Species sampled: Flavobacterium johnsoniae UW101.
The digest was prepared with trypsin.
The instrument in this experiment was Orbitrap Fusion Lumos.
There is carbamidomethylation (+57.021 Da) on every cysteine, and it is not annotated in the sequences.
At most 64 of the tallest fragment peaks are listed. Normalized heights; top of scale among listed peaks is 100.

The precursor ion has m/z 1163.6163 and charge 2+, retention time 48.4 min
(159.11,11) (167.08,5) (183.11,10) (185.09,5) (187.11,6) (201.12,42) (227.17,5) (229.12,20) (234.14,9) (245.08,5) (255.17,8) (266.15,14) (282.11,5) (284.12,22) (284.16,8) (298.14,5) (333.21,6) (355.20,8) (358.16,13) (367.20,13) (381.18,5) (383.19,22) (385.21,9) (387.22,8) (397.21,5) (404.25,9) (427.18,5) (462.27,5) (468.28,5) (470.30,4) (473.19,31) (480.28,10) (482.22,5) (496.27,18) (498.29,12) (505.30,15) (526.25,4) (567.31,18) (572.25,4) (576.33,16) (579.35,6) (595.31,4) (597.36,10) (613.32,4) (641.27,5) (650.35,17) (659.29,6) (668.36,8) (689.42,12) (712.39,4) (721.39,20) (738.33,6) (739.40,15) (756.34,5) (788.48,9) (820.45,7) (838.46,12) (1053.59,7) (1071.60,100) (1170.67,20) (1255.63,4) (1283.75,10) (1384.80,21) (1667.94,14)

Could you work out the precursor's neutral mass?
With 1.00728 as the proton mass, (m/z − 1.00728) × 2 = 2325.218 Da.

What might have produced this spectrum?
1) SVN[+0.9840]LEDPSVTLVPADVLATAVSK, 95%

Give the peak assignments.
| m/z | ion |
|---|---|
| 159.11 | a2 |
| 167.08 | int. PS-H2O |
| 183.11 | int. VT-H2O |
| 185.09 | int. PS |
| 187.11 | b2 |
| 201.12 | int. VT |
| 229.12 | int. N[+0.9840]L |
| 234.14 | y2 |
| 245.08 | int. ED |
| 266.15 | int. PSV-H2O |
| 284.12 | b3-H2O |
| 284.16 | int. PSV |
| 333.21 | y3 |
| 358.16 | int. N[+0.9840]LE |
| 383.19 | int. VPAD |
| 385.21 | int. PSVT |
| 387.22 | y4-NH3 |
| 397.21 | b4-H2O |
| 404.25 | y4 |
| 473.19 | int. N[+0.9840]LED |
| 496.27 | int. PADVL |
| 498.29 | int. PSVTL |
| 505.30 | y5 |
| 526.25 | b5-H2O |
| 567.31 | int. PADVLA |
| 576.33 | y6 |
| 597.36 | int. PSVTLV |
| 641.27 | b6-H2O |
| 659.29 | b6 |
| 689.42 | y7 |
| 738.33 | b7-H2O |
| 756.34 | b7 |
| 788.48 | y8 |
| 1053.59 | y11-H2O |
| 1071.60 | y11 |
| 1170.67 | y12 |
| 1255.63 | b12 |
| 1283.75 | y13 |
| 1384.80 | y14 |
| 1667.94 | y17 |

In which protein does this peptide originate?
Beta sliding clamp (Fjoh_2720, A5FGC6), residues 118 to 140.

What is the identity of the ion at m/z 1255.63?
The ion b12 accounts for m/z 1255.63: the first 12 residues (SVNLEDPSVTLV), charge 1+.

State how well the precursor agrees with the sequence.
We calculate m/z 1163.6230, so the error is -5.8 ppm.